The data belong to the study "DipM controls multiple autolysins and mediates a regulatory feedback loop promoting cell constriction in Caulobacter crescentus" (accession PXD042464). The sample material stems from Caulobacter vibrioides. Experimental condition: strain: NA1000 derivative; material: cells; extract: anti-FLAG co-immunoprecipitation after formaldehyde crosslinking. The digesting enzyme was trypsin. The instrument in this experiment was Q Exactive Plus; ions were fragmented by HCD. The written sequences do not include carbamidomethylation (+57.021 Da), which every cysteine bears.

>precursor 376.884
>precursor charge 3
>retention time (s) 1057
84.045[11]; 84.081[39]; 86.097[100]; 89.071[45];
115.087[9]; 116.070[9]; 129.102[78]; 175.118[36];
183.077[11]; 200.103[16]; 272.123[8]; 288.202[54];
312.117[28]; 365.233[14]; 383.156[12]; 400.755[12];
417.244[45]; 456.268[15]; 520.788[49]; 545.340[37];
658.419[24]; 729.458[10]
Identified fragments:
y1: 175.118
y2: 288.202
y3: 417.244
y4: 545.340
y5: 658.419
y6: 729.458
y6 2+: 365.233
y7 2+: 400.755
b2: 200.103
y8-H2O 2+: 456.268
y9-NH3 2+: 520.788
b2-NH3: 183.077
b3-NH3: 312.117
b4-NH3: 383.156
int(EAA): 272.123
imm(E-H2O): 84.045
imm(K-NH3): 84.081
imm(L/I): 86.097
Sequence: AQEAALKELR, 0.99
Mods: none
Molecular formula: C48H85N15O16
Theoretical neutral mass: 1127.6299 Da
Intensity explained: 79%
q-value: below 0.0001
Stretches of unproven order: A1-Q2